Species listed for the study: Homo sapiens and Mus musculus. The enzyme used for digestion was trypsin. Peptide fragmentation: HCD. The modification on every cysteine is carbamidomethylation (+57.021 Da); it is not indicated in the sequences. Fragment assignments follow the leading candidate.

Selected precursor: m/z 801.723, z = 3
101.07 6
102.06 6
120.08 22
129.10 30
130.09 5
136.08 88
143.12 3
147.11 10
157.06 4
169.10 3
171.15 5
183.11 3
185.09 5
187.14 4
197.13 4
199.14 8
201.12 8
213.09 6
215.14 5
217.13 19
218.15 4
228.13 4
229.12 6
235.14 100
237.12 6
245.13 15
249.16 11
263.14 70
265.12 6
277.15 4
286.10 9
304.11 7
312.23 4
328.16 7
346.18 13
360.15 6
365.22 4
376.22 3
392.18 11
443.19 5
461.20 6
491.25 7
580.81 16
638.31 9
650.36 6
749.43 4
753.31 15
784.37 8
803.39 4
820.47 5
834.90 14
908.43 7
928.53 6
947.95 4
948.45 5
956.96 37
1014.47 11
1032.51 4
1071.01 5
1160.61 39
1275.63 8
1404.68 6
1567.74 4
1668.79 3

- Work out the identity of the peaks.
  102.06 immonium E
120.08 immonium F
129.10 y1-H2O
130.09 y1-NH3
136.08 immonium Y
147.11 y1
183.11 y3^2
185.09 int. DP-CO
201.12 y2-NH3
213.09 int. DP
218.15 y2
229.12 int. ID
235.14 a2
237.12 int. TY-CO
245.13 b2-H2O
249.16 int. YI-CO
263.14 b2
265.12 int. TY
277.15 int. YI
328.16 int. PFT-H2O
346.18 int. PFT
360.15 int. DPF
365.22 y3
376.22 b3
392.18 int. YID
461.20 int. DPFT
491.25 b4
580.81 y10^2
650.36 y5
749.43 y6
753.31 int. PFTYED
784.37 y13^2
820.47 y7
834.90 y14^2
908.43 y15^2
947.95 y16-H2O^2
948.45 y16-NH3^2
956.96 y16^2
1014.47 y17^2
1071.01 y18^2
1160.61 y10
1275.63 y11
1404.68 y12
1567.74 y13
1668.79 y14

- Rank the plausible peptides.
  VYIDPFTYEDPNEAVREFAK 99%

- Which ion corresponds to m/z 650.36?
  The peak at m/z 650.36 belongs to y5, i.e. the last 5 residues (REFAK), charge 1+.

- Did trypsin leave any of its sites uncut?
  1 left uncut: after R16.